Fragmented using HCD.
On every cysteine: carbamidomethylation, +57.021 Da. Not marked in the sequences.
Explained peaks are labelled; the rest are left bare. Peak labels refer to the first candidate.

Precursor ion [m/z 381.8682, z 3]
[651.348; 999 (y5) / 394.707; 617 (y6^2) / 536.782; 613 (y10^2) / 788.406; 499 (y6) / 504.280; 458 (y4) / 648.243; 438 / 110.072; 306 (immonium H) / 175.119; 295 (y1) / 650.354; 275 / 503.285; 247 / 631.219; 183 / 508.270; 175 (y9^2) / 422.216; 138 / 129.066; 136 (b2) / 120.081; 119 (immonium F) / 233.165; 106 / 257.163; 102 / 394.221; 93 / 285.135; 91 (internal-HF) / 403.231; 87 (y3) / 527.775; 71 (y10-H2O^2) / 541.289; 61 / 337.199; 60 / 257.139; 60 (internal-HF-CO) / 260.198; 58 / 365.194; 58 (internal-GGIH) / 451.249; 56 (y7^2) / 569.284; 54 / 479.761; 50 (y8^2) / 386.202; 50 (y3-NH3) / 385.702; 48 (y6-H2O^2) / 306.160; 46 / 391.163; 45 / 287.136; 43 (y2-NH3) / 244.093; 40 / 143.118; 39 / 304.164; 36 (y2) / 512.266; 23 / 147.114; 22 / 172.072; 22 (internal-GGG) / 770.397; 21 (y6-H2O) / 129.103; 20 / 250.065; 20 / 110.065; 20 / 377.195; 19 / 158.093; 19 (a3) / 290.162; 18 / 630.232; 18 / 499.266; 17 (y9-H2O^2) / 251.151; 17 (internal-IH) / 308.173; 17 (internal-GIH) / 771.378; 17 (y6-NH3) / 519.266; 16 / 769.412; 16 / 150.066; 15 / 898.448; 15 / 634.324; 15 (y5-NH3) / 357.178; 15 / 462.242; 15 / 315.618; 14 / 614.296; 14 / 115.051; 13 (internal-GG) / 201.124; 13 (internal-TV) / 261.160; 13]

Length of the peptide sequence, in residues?
Its length is 11 residues.

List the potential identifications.
AGGGIHFTVER
Match confidence: 0.99
Other contenders: none in contention

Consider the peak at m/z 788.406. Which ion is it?
The peak at m/z 788.406 is y6: the last 6 residues (HFTVER), charge 1+.

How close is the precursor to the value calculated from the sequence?
The deviation from the calculated m/z of 381.8684 is -0.4 ppm.